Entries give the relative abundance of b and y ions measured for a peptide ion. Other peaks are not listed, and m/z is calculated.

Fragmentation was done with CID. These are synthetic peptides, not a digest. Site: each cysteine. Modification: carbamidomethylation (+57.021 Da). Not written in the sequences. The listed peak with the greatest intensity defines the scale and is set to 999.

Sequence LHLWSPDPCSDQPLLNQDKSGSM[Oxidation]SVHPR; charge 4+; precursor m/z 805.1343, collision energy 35
[251.150, 60] "b2"
[272.172, 30] "y2"
[364.234, 120] "b3"
[371.687, 10] "y6++"
[409.231, 30] "y3"
[473.743, 20] "b8++"
[487.230, 20] "y9++"
[508.299, 10] "y4"
[550.314, 120] "b4"
[551.277, 70] "y10++"
[553.758, 10] "b9++"
[595.331, 310] "y5"
[597.274, 30] "b10++"
[608.791, 30] "y11++"
[637.346, 160] "b5"
[654.788, 40] "b11++"
[672.820, 20] "y12++"
[675.665, 20] "y18+++"
[704.676, 90] "y19+++"
[718.817, 290] "b12++"
[729.841, 190] "y13++"
[734.398, 30] "b6"
[742.366, 40] "y6"
[749.028, 40] "b19+++"
[758.020, 20] "y20+++"
[767.343, 40] "b13++"
[778.039, 110] "b20+++"
[786.383, 160] "y14++"
[790.371, 999] "y21+++"
[797.046, 20] "b21+++"
[823.885, 30] "b14++"
[826.057, 10] "b22+++"
[828.713, 20] "y22+++"
[829.398, 10] "y7"
[842.925, 80] "y15++"
[849.425, 360] "b7"
[861.064, 450] "y23+++"
[880.427, 80] "b15++"
[886.420, 20] "y8"
[890.075, 450] "y24+++"
[891.452, 989] "y16++"
[904.079, 30] "b24+++"
[937.449, 20] "b16++"
[946.478, 130] "b8"
[952.101, 559] "y25+++"
[955.481, 120] "y17++"
[973.452, 30] "y9"
[982.789, 80] "b26+++"
[989.796, 669] "y26+++"
[1001.478, 20] "b17++"
[1012.995, 130] "y18++"
[1015.139, 10] "b27+++"
[1035.482, 20] "y27+++"
[1056.511, 200] "y19++"
[1101.547, 30] "y10"
[1106.509, 50] "b9"
[1136.526, 20] "y20++"
[1185.052, 140] "y21++"
[1193.541, 20] "b10"
[1238.582, 20] "b22++"
[1242.566, 10] "y22++"
[1291.092, 20] "y23++"
[1308.568, 30] "b11"
[1334.608, 20] "y24++"
[1405.150, 20] "b25++"
[1436.626, 60] "b12"

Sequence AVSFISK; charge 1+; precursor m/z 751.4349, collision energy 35
[234.145, 176] "y2"
[258.145, 106] "b3"
[347.229, 482] "y3"
[405.213, 470] "b4"
[494.297, 411] "y4"
[518.297, 623] "b5"
[581.329, 999] "y5"
[605.329, 270] "b6"
[680.398, 59] "y6"

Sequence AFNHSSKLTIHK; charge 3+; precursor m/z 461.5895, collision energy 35
[147.113, 45] "y1"
[219.113, 136] "b2"
[306.197, 91] "y5++"
[386.690, 272] "b7++"
[397.256, 91] "y3"
[443.233, 318] "b8++"
[470.215, 45] "b4"
[493.756, 136] "b9++"
[498.303, 272] "y4"
[525.806, 182] "y9++"
[550.298, 45] "b10++"
[557.247, 91] "b5"
[582.828, 590] "y10++"
[611.388, 227] "y5"
[618.828, 999] "b11++"
[644.279, 91] "b6"
[656.362, 182] "y11++"
[772.374, 136] "b7"

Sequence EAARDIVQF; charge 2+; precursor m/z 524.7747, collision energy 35
[166.086, 120] "y1"
[201.087, 20] "b2"
[294.145, 390] "y2"
[378.206, 70] "b7++"
[393.213, 130] "y3"
[424.735, 30] "y7++"
[428.225, 100] "b4"
[442.235, 999] "b8++"
[506.297, 40] "y4"
[656.336, 120] "b6"
[755.405, 480] "b7"
[777.425, 20] "y6"
[848.462, 30] "y7"
[883.463, 180] "b8"

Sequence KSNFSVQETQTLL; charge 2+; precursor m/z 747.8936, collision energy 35
[245.186, 43] "y2"
[330.177, 11] "b3"
[346.234, 43] "y3"
[474.292, 43] "y4"
[477.246, 86] "b4"
[564.278, 64] "b5"
[575.340, 97] "y5"
[625.804, 333] "b11++"
[663.346, 526] "b6"
[682.346, 999] "b12++"
[704.383, 75] "y6"
[791.405, 172] "b7"
[832.441, 269] "y7"
[920.447, 183] "b8"
[931.509, 43] "y8"
[1018.542, 64] "y9"
[1021.495, 129] "b9"
[1149.553, 236] "b10"
[1165.610, 21] "y10"
[1250.601, 150] "b11"
[1279.653, 21] "y11"

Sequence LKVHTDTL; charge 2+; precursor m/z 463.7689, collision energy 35
[233.150, 270] "y2"
[242.186, 270] "b2"
[290.184, 30] "b5++"
[341.255, 130] "b3"
[343.179, 20] "y6++"
[348.177, 160] "y3"
[398.222, 999] "b7++"
[407.227, 380] "y7++"
[449.224, 420] "y4"
[478.314, 480] "b4"
[579.361, 140] "b5"
[586.283, 160] "y5"
[685.352, 569] "y6"
[694.388, 370] "b6"
[795.436, 210] "b7"
[813.446, 100] "y7"

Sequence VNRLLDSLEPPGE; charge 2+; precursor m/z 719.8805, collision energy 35
[302.135, 90] "y3"
[399.187, 769] "y4"
[399.727, 100] "b7++"
[528.230, 20] "y5"
[569.317, 10] "b10++"
[596.388, 50] "b5"
[617.843, 30] "b11++"
[641.314, 10] "y6"
[646.354, 50] "b12++"
[670.346, 20] "y12++"
[711.415, 80] "b6"
[798.447, 10] "b7"
[843.373, 30] "y8"
[911.531, 80] "b8"
[1040.573, 999] "b9"
[1137.626, 20] "b10"

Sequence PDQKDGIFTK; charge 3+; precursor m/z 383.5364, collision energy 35
[147.113, 102] "y1"
[198.118, 26] "y3++"
[213.087, 474] "b2"
[235.124, 26] "b4++"
[248.160, 77] "y2"
[254.660, 13] "y4++"
[292.637, 474] "b5++"
[321.148, 26] "b6++"
[341.146, 141] "b3"
[377.690, 999] "b7++"
[395.229, 461] "y3"
[404.732, 38] "y7++"
[451.224, 154] "b8++"
[468.761, 282] "y8++"
[469.241, 320] "b4"
[501.748, 77] "b9++"
[508.313, 102] "y4"
[526.275, 948] "y9++"
[565.334, 346] "y5"
[584.267, 26] "b5"
[641.289, 13] "b6"
[680.361, 179] "y6"
[754.373, 26] "b7"
[808.456, 51] "y7"
[901.441, 13] "b8"

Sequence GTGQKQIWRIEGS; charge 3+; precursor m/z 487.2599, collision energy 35
[159.076, 50] "b2"
[163.071, 70] "y2"
[292.114, 60] "y3"
[300.659, 30] "b6++"
[344.156, 30] "b4"
[357.201, 140] "b7++"
[374.193, 130] "y6++"
[405.198, 60] "y4"
[430.735, 140] "y7++"
[450.240, 110] "b8++"
[472.251, 140] "b5"
[494.764, 20] "y8++"
[528.291, 180] "b9++"
[558.812, 60] "y9++"
[561.299, 180] "y5"
[584.833, 300] "b10++"
[600.310, 160] "b6"
[622.841, 80] "y10++"
[649.354, 629] "b11++"
[651.352, 999] "y11++"
[677.865, 300] "b12++"
[701.875, 10] "y12++"
[713.394, 80] "b7"
[747.378, 350] "y6"
[860.462, 50] "y7"

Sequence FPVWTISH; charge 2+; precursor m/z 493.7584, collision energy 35
[156.077, 220] "y1"
[243.109, 80] "y2"
[245.128, 220] "b2"
[344.197, 170] "b3"
[356.193, 80] "y3"
[371.698, 80] "y6++"
[420.224, 999] "y7++"
[457.241, 300] "y4"
[530.276, 100] "b4"
[631.324, 30] "b5"
[643.320, 549] "y5"
[742.388, 480] "y6"
[744.408, 40] "b6"
[831.440, 200] "b7"
[839.441, 80] "y7"